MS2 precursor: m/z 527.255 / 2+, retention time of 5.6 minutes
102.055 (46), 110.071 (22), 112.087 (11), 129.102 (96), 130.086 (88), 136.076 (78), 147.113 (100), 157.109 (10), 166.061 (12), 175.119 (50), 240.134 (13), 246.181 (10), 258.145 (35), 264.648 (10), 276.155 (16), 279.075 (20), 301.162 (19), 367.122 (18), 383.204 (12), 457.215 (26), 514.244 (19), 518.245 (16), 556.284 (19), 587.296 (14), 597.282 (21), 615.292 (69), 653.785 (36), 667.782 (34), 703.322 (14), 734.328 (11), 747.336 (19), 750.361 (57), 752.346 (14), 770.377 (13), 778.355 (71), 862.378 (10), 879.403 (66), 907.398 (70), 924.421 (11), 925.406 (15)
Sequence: RPEMTYEK - 0.99
Modified residues: none; Chemical formula: C45H72N12O15S; Matched intensity: 68%; Bond coverage: 5 of 7; Observed mass: 1052.495 Da; Order not fixed by the main ion series: R1-E3
Marked peaks:
147.11: y1
129.10: y1-H2O
130.09: y1-NH3
136.08: immonium Y
778.36: b6
907.40: b7
615.29: b5
879.40: a7
750.36: a6
102.06: immonium E
258.15: y2-H2O
597.28: b5-H2O
514.24: b4
518.25: precursor-H2O++
276.16: y2
587.30: a5
383.20: b3
112.09: immonium R-NH3

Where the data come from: Proteins were subjected to digestion with trypsin. How were the ions fragmented? By HCD.